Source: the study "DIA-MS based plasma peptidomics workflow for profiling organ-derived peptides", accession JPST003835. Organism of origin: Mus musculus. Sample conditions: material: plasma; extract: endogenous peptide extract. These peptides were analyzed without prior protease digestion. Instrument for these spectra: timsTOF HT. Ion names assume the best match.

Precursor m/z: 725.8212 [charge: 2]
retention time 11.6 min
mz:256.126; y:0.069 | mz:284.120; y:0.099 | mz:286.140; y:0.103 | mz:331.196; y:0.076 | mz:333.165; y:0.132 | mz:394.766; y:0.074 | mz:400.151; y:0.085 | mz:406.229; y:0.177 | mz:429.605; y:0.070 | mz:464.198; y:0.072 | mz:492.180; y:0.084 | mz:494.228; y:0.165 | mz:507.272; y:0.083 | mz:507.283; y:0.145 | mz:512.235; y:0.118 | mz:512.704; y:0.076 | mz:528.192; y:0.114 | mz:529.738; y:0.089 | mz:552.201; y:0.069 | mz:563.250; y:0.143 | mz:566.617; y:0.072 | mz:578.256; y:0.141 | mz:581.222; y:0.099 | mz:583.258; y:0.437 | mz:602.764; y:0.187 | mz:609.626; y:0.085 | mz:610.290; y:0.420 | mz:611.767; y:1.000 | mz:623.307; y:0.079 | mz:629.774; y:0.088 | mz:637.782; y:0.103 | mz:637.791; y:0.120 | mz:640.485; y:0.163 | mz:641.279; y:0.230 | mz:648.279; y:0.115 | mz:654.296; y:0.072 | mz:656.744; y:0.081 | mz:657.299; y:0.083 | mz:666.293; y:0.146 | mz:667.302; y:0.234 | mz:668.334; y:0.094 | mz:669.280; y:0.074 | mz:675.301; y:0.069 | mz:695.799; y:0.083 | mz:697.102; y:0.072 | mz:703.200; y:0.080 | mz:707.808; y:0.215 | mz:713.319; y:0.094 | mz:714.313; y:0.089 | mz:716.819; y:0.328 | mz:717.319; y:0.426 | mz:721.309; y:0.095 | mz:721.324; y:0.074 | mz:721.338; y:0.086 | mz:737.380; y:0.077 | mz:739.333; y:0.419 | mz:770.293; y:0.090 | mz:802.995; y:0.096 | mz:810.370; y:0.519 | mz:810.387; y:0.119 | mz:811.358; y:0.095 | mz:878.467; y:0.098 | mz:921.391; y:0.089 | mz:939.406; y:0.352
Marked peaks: 406.229 [y4]; 507.283 [y5]; 610.290 [y6]; 739.333 [y7]; 810.370 [y8]; 939.406 [y9]; 583.258 [y11(2+)]; 611.767 [y12(2+)]; 669.280 [y13(2+)]; 286.140 [b3]; 512.235 [b5]; 641.279 [b6]; 637.782 [b12(2+)]; 666.293 [b13(2+)]; 721.324 [y7-18]; 921.391 [y9-18]; 602.764 [y12-18(2+)]; 494.228 [b5-18]; 578.256 [b11-18(2+)]; 716.819 [precursor-18(2+)]; 331.196 [int. TKT]; 717.319 [precursor-18(2+) M+1]
Leading candidate: LDGPEEAECTKTGT
ID confidence: 99%
PTMs: none
Mass error: -1.0 ppm
Share of listed intensity explained: 58%
Bond coverage: 11 of 13
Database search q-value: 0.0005
Order not fixed by the main ion series: P4-E5, K11-T12